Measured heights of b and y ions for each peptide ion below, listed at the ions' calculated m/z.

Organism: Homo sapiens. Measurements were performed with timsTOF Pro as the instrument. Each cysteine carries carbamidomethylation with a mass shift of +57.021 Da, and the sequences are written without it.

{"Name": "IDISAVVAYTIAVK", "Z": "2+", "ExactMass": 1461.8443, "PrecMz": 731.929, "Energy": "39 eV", "x": [229.118, 246.181, 317.218, 342.202, 429.234, 430.302, 500.271, 531.350, 599.340, 694.413, 765.451, 769.445, 864.519, 963.587, 1034.625, 1121.656, 1234.741, 1349.767], "ab": [73, 24, 93, 24, 58, 29, 61, 79, 64, 58, 74, 23, 73, 100, 25, 50, 37, 28], "assignment": ["b2", "y2", "y3", "b3", "b4", "y4", "b5", "y5", "b6", "y6", "y7", "b8", "y8", "y9", "y10", "y11", "y12", "y13"]}

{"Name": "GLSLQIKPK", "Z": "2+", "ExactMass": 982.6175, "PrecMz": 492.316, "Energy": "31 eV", "x": [244.166, 258.145, 371.229, 372.261, 485.345, 499.287, 613.403, 726.487, 813.519], "ab": [31, 27, 20, 83, 47, 16, 100, 25, 38], "assignment": ["y2", "b3", "b4", "y3", "y4", "b5", "y5", "y6", "y7"]}

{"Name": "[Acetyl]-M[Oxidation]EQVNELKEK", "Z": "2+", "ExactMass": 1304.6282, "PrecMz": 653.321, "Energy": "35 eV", "x": [276.155, 404.250, 447.154, 517.334, 646.377, 760.420, 789.308, 859.488, 902.392, 987.547, 1116.589, 1159.530], "ab": [100, 93, 13, 80, 48, 53, 63, 59, 28, 36, 48, 12], "assignment": ["y2", "y3", "b3", "y4", "y5", "y6", "b6", "y7", "b7", "y8", "y9", "b9"]}

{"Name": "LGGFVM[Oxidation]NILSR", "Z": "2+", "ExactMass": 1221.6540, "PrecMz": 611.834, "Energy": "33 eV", "x": [228.134, 262.151, 375.203, 375.235, 474.271, 488.319, 602.362, 621.307, 735.349, 749.397, 848.433, 848.466, 961.518, 995.534, 1052.556, 1109.577], "ab": [33, 67, 17, 59, 14, 45, 94, 3, 13, 100, 17, 52, 9, 10, 20, 31], "assignment": ["b3", "y2", "b4", "y3", "b5", "y4", "y5", "b6", "b7", "y6", "b8", "y7", "b9", "y8", "y9", "y10"]}

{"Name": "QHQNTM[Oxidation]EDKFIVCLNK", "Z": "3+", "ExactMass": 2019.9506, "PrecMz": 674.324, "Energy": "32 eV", "x": [261.156, 266.125, 305.141, 374.240, 394.183, 511.297, 534.270, 633.332, 633.339, 638.275, 694.817, 706.849, 746.423, 756.309, 757.373, 814.395, 824.366, 878.424, 885.352, 893.491, 1136.613, 1265.656], "ab": [20, 52, 100, 24, 27, 65, 78, 43, 91, 80, 72, 70, 51, 56, 48, 31, 50, 65, 9, 89, 41, 33], "assignment": ["y2", "b2", "b5 2+", "y3", "b3", "y8 2+", "y4", "y10 2+", "y5", "b10 2+", "b11 2+", "y11 2+", "y6", "b6", "y12 2+", "y13 2+", "b13 2+", "y14 2+", "b7", "y7", "y9", "y10"]}

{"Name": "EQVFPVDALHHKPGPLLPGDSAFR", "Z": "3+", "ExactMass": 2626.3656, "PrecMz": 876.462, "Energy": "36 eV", "x": [258.108, 322.187, 357.177, 480.257, 504.245, 613.830, 677.878, 701.367, 746.407, 749.358, 749.894, 814.936, 815.393, 862.442, 871.478, 883.473, 886.430, 906.997, 940.015, 964.510, 1014.045, 1062.571, 1129.600, 1136.105, 1136.573, 1185.640, 1226.653, 1273.632, 1354.748, 1401.727, 1491.807], "ab": [62, 48, 100, 41, 60, 56, 48, 32, 36, 35, 25, 31, 18, 51, 40, 41, 55, 50, 44, 20, 43, 82, 28, 35, 13, 43, 25, 28, 6, 17, 36], "assignment": ["b2", "y2", "b3", "y4", "b4", "y12 2+", "y13 2+", "b12 2+", "y14 2+", "y7", "b13 2+", "y15 2+", "b7", "y8", "y16 2+", "b16 2+", "b8", "y17 2+", "b17 2+", "y18 2+", "y19 2+", "y20 2+", "y11", "y21 2+", "b10", "y22 2+", "y12", "b11", "y13", "b12", "y14"]}

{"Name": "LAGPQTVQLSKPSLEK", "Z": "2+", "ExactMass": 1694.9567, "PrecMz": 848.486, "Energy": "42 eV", "x": [242.150, 276.155, 339.203, 389.239, 467.261, 476.271, 568.309, 573.324, 667.377, 701.419, 788.451, 795.436, 901.535, 908.520, 1029.594, 1123.647, 1128.662, 1229.710, 1357.769], "ab": [70, 30, 26, 39, 43, 12, 40, 100, 36, 65, 6, 59, 32, 29, 27, 13, 26, 27, 49], "assignment": ["b3", "y2", "b4", "y3", "b5", "y4", "b6", "y5", "b7", "y6", "y7", "b8", "y8", "b9", "y9", "b11", "y10", "y11", "y12"]}

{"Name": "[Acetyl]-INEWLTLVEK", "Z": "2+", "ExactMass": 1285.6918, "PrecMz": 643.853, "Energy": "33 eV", "x": [270.145, 276.155, 375.224, 399.187, 488.308, 585.267, 589.356, 698.351, 702.440, 799.398, 888.519, 1017.562, 1131.604, 1140.594], "ab": [41, 27, 26, 67, 22, 27, 100, 30, 94, 44, 47, 50, 28, 12], "assignment": ["b2", "y2", "y3", "b3", "y4", "b4", "y5", "b5", "y6", "b6", "y7", "y8", "y9", "b9"]}

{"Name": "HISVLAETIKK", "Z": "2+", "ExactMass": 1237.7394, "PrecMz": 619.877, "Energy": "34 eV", "x": [251.150, 275.208, 338.182, 388.292, 437.251, 489.340, 550.335, 618.382, 621.372, 689.419, 750.414, 802.503, 851.462, 901.572, 964.546, 988.604, 1101.688], "ab": [100, 54, 47, 51, 25, 63, 34, 39, 50, 38, 50, 34, 10, 49, 10, 45, 56], "assignment": ["b2", "y2", "b3", "y3", "b4", "y4", "b5", "y5", "b6", "y6", "b7", "y7", "b8", "y8", "b9", "y9", "y10"]}